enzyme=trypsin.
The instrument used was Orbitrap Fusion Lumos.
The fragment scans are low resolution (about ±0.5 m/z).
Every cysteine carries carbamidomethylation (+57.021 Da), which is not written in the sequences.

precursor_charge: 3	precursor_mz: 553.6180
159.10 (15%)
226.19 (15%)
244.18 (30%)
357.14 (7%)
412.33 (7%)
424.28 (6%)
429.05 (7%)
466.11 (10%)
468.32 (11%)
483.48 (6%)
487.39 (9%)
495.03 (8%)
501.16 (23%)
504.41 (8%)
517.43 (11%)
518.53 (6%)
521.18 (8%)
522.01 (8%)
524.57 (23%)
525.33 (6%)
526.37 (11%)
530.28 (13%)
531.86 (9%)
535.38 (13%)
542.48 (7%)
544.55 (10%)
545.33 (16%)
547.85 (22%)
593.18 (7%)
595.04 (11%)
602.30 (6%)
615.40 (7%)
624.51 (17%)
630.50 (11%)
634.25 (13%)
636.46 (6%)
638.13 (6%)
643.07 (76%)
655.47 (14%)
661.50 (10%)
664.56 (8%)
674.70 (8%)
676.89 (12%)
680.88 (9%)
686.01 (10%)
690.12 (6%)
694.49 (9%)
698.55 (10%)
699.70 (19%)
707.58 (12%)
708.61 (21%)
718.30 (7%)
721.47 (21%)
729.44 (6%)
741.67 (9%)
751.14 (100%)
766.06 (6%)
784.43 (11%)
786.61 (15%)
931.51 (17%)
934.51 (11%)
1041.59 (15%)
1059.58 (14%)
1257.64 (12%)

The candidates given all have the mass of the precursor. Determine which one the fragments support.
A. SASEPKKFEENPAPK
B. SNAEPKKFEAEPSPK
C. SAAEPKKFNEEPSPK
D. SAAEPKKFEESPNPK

Answer: A (SASEPKKFEENPAPK). Count the b and y ions that match: 16 for A, 6 for B, 10 for C and 9 for D.

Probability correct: 99%
Matched peaks:
244.18,y(2)+
412.33,y(4)+
526.37,y(5)+
655.47,y(6)+
784.43,y(7)+
931.51,y(8)+
1059.58,y(9)+
530.28,y(9)++
643.07,y(11)++
707.58,y(12)++
751.14,y(13)++
501.16,y(13)+++
786.61,y(14)++
159.10,b(2)+
624.51,b(11)++
708.61,b(13)++
226.19,y(2)-H2O+
1041.59,y(9)-H2O+
698.55,y(12)-H2O++
357.14,b(4)-H2O+
615.40,b(11)-H2O++
466.11,y(8)++ or y(12)-H2O+++
547.85,precursor-H2O+++